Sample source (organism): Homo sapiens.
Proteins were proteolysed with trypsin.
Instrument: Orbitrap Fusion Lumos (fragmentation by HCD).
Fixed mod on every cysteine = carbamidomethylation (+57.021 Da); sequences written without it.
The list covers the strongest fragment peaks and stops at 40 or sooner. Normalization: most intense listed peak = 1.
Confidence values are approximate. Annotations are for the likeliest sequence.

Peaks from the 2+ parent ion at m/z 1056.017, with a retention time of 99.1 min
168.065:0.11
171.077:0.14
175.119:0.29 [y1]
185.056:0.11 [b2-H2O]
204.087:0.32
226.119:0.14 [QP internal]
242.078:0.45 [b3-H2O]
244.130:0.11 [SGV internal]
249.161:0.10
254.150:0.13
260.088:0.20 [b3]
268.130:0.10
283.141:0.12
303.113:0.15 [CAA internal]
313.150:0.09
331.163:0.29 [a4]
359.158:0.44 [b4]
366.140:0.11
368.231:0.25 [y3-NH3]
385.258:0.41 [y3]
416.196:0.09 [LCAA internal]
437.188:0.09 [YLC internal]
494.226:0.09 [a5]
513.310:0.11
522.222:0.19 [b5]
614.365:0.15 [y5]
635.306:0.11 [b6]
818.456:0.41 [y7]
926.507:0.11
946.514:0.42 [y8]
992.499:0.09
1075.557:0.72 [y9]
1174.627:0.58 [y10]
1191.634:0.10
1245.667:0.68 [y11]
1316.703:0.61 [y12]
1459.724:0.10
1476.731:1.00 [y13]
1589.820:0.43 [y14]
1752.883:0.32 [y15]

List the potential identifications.
DSGVYLCAAVEQGFTQPLR [99%]

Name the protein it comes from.
Semaphorin-3B (SEMA3B, Q13214), residues 638 to 656.

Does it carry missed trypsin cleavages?
There are none.